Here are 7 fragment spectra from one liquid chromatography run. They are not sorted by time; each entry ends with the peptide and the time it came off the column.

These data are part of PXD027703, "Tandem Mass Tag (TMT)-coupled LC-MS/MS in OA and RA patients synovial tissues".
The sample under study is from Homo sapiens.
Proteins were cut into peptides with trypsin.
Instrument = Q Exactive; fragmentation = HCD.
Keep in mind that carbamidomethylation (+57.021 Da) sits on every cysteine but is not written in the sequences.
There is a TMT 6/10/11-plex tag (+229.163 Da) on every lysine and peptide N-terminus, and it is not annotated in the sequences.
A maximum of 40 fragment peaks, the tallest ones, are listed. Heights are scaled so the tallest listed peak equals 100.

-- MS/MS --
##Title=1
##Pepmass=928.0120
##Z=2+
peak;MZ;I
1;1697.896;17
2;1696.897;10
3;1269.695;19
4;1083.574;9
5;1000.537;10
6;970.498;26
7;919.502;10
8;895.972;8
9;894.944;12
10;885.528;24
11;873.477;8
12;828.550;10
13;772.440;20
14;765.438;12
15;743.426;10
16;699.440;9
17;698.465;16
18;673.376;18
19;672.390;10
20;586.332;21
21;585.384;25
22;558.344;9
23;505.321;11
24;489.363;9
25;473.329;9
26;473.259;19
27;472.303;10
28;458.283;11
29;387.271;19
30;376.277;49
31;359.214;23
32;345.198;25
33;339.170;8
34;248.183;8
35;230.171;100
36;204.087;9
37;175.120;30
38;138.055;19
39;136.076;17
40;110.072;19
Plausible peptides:
#1 DQISVLPNEQDLVR (confidence 0.99)
Peak identities: y1 at 175.120; y3 at 387.271; y8 at 970.498; y9 at 1083.574; y11 at 1269.695; b1 at 345.198; b2 at 473.259; b3 at 586.332; b4 at 673.376; b5 at 772.440; b6 at 885.528; a3 at 558.344; p-NH3++ at 919.502; tag ion at 230.171
RT: 37.2 min

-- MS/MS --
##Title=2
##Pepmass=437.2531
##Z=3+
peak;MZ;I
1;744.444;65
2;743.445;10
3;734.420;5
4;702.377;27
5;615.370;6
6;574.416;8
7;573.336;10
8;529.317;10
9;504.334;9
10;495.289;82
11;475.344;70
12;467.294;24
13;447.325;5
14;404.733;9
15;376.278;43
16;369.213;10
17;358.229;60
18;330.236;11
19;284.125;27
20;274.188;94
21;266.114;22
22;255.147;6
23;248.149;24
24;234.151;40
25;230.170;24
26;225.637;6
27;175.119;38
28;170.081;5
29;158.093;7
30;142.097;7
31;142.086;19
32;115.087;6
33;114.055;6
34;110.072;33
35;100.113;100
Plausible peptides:
#1 QHIEAIDVR (confidence 0.99)
Peak identities: y1 at 175.119; y2 at 274.188; y5 at 573.336; y6 at 702.377; b1 at 358.229; b2 at 495.289; b2++ at 248.149; b4++ at 369.213; b5++ at 404.733; y1-NH3 at 158.093; a1 at 330.236; a2 at 467.294; imm H at 110.072; tag ion at 230.170
RT: 17.8 min

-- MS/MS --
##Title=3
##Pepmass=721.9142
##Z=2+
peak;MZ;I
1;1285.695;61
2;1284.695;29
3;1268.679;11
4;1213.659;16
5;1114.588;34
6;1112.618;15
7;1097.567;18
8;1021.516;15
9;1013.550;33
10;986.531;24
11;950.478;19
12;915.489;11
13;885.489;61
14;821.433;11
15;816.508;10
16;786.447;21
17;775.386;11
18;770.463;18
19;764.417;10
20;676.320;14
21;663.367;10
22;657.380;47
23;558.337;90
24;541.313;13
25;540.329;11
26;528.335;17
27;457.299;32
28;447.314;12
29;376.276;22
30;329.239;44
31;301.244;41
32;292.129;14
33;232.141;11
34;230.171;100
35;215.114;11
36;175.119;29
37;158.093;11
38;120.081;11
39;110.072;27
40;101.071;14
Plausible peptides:
#1 VQAELDQVVGR (confidence 0.99)
Peak identities: y1 at 175.119; y2 at 232.141; y5 at 558.337; y7 at 786.447; y8 at 915.489; y9 at 986.531; y10 at 1114.588; b1 at 329.239; b2 at 457.299; b3 at 528.335; b4 at 657.380; b5 at 770.463; b6 at 885.489; b7 at 1013.550; b8 at 1112.618; y1-NH3 at 158.093; y2-NH3 at 215.114; y5-NH3 at 541.313; y10-NH3 at 1097.567; a1 at 301.244; imm Q at 101.071; tag ion at 230.171
RT: 36.3 min

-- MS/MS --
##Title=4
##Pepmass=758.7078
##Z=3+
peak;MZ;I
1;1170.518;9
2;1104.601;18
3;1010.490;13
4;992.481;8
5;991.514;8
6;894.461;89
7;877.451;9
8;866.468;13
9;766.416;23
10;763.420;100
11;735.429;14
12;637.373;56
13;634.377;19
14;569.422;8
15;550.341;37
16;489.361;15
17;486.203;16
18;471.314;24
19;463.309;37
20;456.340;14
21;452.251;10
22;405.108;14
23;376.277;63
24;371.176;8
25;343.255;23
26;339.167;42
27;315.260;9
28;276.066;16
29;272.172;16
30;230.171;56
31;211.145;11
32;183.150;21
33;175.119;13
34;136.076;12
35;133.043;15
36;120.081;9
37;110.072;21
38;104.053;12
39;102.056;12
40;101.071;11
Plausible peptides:
#1 IQYEMPLCDEESSSK (confidence 0.99)
Peak identities: y1 at 376.277; y2 at 463.309; y3 at 550.341; y4 at 637.373; y5 at 766.416; y7 at 1010.490; y8 at 1170.518; b1 at 343.255; b2 at 471.314; b3 at 634.377; b4 at 763.420; b5 at 894.461; b6 at 991.514; b7 at 1104.601; y6-H2O at 877.451; y7-H2O at 992.481; a1 at 315.260; a4 at 735.429; a5 at 866.468; internal PL-CO at 183.150; internal PL at 211.145; internal CD at 276.066; internal PLC at 371.176; internal CDE at 405.108; internal PLCD at 486.203; imm Q at 101.071; imm E at 102.056; imm M at 104.053; imm C(cam) at 133.043; imm Y at 136.076; tag ion at 230.171
RT: 36.3 min

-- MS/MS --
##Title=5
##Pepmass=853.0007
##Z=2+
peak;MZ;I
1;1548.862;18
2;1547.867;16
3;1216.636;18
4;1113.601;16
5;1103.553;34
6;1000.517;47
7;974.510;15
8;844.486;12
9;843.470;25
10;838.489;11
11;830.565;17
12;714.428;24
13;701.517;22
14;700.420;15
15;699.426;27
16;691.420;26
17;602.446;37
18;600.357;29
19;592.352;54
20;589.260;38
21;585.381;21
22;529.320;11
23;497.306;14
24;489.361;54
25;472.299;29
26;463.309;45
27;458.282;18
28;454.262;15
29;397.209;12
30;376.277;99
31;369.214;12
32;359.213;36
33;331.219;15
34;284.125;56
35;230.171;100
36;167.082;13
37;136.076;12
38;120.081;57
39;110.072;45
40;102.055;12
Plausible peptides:
#1 ELLEEMEILK (confidence 0.99)
Peak identities: y1 at 376.277; y2 at 489.361; y3 at 602.446; b1 at 359.213; b2 at 472.299; b3 at 585.381; b4 at 714.428; b5 at 843.470; b6 at 974.510; b7 at 1103.553; b8 at 1216.636; a1 at 331.219; p-NH3++ at 844.486; imm E at 102.055; tag ion at 230.171
RT: 55.2 min

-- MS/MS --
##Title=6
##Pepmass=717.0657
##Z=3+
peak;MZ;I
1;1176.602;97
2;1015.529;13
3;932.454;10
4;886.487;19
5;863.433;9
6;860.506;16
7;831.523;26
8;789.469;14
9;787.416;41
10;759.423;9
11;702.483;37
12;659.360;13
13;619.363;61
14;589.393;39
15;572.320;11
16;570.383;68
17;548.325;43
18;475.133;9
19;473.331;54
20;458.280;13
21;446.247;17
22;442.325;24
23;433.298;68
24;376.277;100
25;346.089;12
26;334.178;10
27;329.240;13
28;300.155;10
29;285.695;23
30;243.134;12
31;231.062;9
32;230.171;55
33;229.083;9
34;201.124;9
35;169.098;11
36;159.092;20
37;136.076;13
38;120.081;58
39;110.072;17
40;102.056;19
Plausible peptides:
#1 VIFLEDDDIAAVADGK (confidence 0.99)
Peak identities: y1 at 376.277; y2 at 433.298; y3 at 548.325; y4 at 619.363; y6 at 789.469; y7 at 860.506; b1 at 329.240; b2 at 442.325; b3 at 589.393; b4 at 702.483; b5 at 831.523; b8 at 1176.602; internal DD at 231.062; internal LE at 243.134; internal DIA at 300.155; internal DDD at 346.089; internal EDDD at 475.133; imm E at 102.056; imm F at 120.081; tag ion at 230.171
RT: 52.3 min

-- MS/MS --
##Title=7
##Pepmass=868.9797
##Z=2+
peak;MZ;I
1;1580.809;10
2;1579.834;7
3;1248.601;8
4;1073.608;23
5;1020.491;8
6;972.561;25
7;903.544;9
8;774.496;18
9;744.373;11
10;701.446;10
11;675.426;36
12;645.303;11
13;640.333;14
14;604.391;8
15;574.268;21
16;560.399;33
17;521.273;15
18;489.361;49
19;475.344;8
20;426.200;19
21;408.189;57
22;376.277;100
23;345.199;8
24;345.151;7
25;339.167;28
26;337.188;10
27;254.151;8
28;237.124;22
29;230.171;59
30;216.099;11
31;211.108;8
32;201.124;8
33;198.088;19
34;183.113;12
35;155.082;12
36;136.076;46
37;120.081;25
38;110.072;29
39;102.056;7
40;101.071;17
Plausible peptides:
#1 DNDAVFEIDIK (confidence 0.99)
Peak identities: y1 at 376.277; y2 at 489.361; y3 at 604.391; b1 at 345.199; b3 at 574.268; b4 at 645.303; b5 at 744.373; b7 at 1020.491; b9 at 1248.601; imm E at 102.056; imm F at 120.081; tag ion at 230.171
RT: 45.1 min